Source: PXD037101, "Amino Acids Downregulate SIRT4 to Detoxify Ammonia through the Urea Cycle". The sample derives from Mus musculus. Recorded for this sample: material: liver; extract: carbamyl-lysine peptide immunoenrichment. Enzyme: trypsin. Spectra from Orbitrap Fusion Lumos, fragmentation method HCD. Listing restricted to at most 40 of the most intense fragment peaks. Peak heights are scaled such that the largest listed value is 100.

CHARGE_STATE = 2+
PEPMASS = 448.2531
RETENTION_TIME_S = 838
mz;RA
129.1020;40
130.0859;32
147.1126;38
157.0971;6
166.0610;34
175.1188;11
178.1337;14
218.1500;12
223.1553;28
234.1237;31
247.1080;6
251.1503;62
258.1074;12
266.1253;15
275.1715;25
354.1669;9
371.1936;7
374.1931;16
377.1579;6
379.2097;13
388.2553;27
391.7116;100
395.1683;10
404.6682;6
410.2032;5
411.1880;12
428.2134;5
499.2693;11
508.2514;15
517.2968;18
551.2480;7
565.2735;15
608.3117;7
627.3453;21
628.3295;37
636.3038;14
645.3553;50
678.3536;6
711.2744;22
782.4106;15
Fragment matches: 147.1126: y1 +K, 218.1500: y2 +A, 275.1715: y3 +G, 388.2553: y4 +L, 517.2968: y5 +E, 645.3553: y6 +Q, 782.4106: y7 +H, 391.7116: y7^2, 251.1503: b2 +LH, 379.2097: b3 +Q, 508.2514: b4 +E, 678.3536: b6 +LG, 129.1020: y1-H2O, 130.0859: y1-NH3, 627.3453: y6-H2O, 628.3295: y6-NH3, 223.1553: a2, 258.1074: internal QE, 266.1253: internal HQ, 371.1936: internal QEL, 377.1579: internal HQE-H2O, 395.1683: internal HQE, 428.2134: internal QELG
Proposed peptide: LHQELGAK
Confidence: near certain
Alternatives: none
Theoretical neutral mass: 894.4923 Da
Precursor mass error: -0.7 ppm
Explained intensity: 73%
Cleavages seen: 7 of 7
Measured neutral mass: 894.492 Da
Residues whose order the peaks leave open: none